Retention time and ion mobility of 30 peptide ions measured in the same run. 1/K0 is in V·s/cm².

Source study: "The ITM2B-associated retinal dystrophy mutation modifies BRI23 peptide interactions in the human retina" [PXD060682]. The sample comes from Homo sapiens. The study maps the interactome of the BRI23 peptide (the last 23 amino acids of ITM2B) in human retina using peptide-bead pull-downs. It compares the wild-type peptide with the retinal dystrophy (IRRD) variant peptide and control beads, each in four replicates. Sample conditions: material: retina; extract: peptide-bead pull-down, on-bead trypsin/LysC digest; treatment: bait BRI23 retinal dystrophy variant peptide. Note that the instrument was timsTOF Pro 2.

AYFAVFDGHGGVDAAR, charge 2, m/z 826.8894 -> 1/K0 1.115, RT 29.2 min
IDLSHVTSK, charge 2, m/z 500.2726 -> 1/K0 0.859, RT 14.2 min
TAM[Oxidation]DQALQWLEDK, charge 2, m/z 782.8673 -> 1/K0 1.042, RT 35.1 min
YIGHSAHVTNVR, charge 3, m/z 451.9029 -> 1/K0 0.805, RT 7.2 min
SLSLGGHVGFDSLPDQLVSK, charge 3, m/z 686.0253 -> 1/K0 0.880, RT 35.2 min
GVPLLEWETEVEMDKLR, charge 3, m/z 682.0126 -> 1/K0 0.932, RT 41.5 min
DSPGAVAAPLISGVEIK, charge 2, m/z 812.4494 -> 1/K0 1.070, RT 35.8 min
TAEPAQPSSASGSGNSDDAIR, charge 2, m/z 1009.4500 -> 1/K0 1.147, RT 10.2 min
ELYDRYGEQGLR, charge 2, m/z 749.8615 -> 1/K0 1.023, RT 16.7 min
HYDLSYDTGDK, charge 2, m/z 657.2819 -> 1/K0 0.956, RT 13.3 min
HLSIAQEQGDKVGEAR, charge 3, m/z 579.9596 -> 1/K0 0.931, RT 10.6 min
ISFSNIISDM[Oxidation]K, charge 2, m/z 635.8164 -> 1/K0 0.946, RT 38.4 min
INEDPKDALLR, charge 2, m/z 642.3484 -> 1/K0 1.017, RT 18.1 min
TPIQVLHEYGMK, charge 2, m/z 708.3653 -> 1/K0 1.030, RT 27.6 min
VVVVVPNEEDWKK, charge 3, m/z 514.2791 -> 1/K0 0.839, RT 25.0 min
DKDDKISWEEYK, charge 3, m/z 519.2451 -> 1/K0 0.812, RT 17.9 min
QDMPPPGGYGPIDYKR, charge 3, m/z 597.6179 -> 1/K0 0.940, RT 21.1 min
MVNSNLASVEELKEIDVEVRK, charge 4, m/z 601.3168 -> 1/K0 0.870, RT 32.9 min
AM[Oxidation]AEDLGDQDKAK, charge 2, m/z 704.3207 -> 1/K0 1.015, RT 9.3 min
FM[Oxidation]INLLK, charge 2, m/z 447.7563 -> 1/K0 0.819, RT 35.9 min
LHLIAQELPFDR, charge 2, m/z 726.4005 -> 1/K0 1.020, RT 33.0 min
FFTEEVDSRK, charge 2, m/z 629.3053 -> 1/K0 0.966, RT 15.1 min
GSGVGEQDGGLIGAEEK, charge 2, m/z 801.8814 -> 1/K0 1.038, RT 17.1 min
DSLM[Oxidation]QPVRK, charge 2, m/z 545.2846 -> 1/K0 0.867, RT 11.1 min
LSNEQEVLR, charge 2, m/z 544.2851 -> 1/K0 0.864, RT 13.0 min
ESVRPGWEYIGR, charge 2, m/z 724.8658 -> 1/K0 1.003, RT 23.2 min
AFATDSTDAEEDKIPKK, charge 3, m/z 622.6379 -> 1/K0 0.845, RT 12.4 min
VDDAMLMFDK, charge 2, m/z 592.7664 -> 1/K0 0.909, RT 31.9 min
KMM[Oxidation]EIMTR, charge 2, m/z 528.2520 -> 1/K0 0.848, RT 14.7 min
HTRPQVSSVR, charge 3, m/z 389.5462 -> 1/K0 0.779, RT 5.4 min